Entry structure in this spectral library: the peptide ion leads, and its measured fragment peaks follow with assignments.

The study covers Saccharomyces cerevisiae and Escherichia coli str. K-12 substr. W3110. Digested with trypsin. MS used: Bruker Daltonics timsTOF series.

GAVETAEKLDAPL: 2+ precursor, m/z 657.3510
229.118 65
229.152 257 y(2)
229.160 257
231.097 72
240.136 104
296.212 64
374.074 65
385.213 64
394.172 78
400.255 78
428.253 212
430.232 178
458.251 79
525.302 176
557.293 250
569.290 67
610.309 121
620.332 62 y(12)-NH3++
625.344 92
628.330 386
631.331 130
636.325 98
654.343 63
655.387 354
659.338 117
671.364 92
729.367 420
745.334 68
749.393 71
760.382 121
767.437 106 y(7)-H2O
768.390 75 b(8)-H2O
769.371 62 b(8)-NH3
785.451 125 y(7)
786.449 213
787.394 292
788.330 62
797.431 132
798.426 149
826.431 95
838.455 62 y(8)-H2O
840.402 252
856.463 201
856.480 190 y(8)
858.423 298
874.418 110
881.487 79 b(9)-H2O
899.478 223 b(9)
901.424 101
917.450 80
957.491 69
957.519 694 y(9)
972.455 68
995.481 110
1014.505 342 b(10)
1014.536 93
1030.501 63
1055.480 82
1057.538 86
1067.551 415 b(11)-H2O
1079.453 86
1085.552 999 b(11)
1315.621 324
1315.702 226
Match probability: 99%

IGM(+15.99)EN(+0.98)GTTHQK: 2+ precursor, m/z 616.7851
258.148 61 y(2)-NH3
318.152 62 b(3)
319.153 71
334.106 221 internal-GM(+15.99)E
370.701 51
383.193 58 b(4)-CH4SO
390.671 76
409.683 58
412.230 214 y(3)
431.179 68
447.175 66
448.718 61
449.134 79 internal-GM(+15.99)EN(+0.98)
463.208 66
468.708 54
482.713 67
491.217 58
493.907 88
498.217 76 b(5)-CH4SO
499.738 111
503.235 69
513.279 92 y(4)
519.249 63
519.725 87
522.725 131 y(9)-H2O++
525.235 63
525.251 53
531.732 427 y(9)++
536.732 60
551.729 65 y(10)-NH3++
552.241 89
566.768 65
571.334 57
584.284 232
607.339 55
608.302 66
614.327 378 y(5)
640.273 119
654.332 80
671.347 504 y(6)
672.369 65
785.389 85
786.373 999 y(7)
869.386 51
880.399 58
897.410 411 y(8)-H2O
915.417 662 y(8)
939.402 70
972.414 80
973.356 69
997.456 55
1020.430 105
1025.408 131
1037.452 53
1054.477 659
1055.478 859 y(10)-CH4SO
1062.460 97 y(9)
1118.473 716
1119.471 897 y(10)
1133.536 91
1151.542 137
1168.564 612
1214.540 205
1231.561 953
Match probability: 99%

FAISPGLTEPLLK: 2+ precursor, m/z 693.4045
191.120 12 a(2)
207.108 16
219.112 38 b(2)
286.192 13
299.203 13
306.146 22
327.202 13
327.216 24
332.195 70 b(3)
374.207 15
401.224 16 b(4)-H2O
419.229 88 b(4)
421.247 10
451.271 11
452.245 14
456.243 23
470.264 14
470.335 205 y(4)
481.250 12
484.248 13
498.257 33 internal-PGLTE
516.279 13 b(5)
554.329 18
555.321 15
567.275 15
569.264 12
573.298 12 b(6)
581.357 15 y(5)-H2O
582.369 20
585.287 34
595.313 14
599.378 33 y(5)
680.398 18
691.401 10
698.376 12
700.423 170 y(6)
708.390 46
793.483 20
795.428 14
803.467 27
813.516 19 y(7)
821.478 33
838.484 24
870.525 158 y(8)
884.524 14
908.515 19
908.527 11
916.486 14 b(9)
949.591 11
967.580 999 y(9)
1001.573 11
1018.585 15
1019.681 11
1036.600 17 y(10)-H2O
1037.609 20 y(10)-H2O isotope
1053.671 21
1054.612 527 y(10)
1167.695 55 y(11)
Match probability: 99%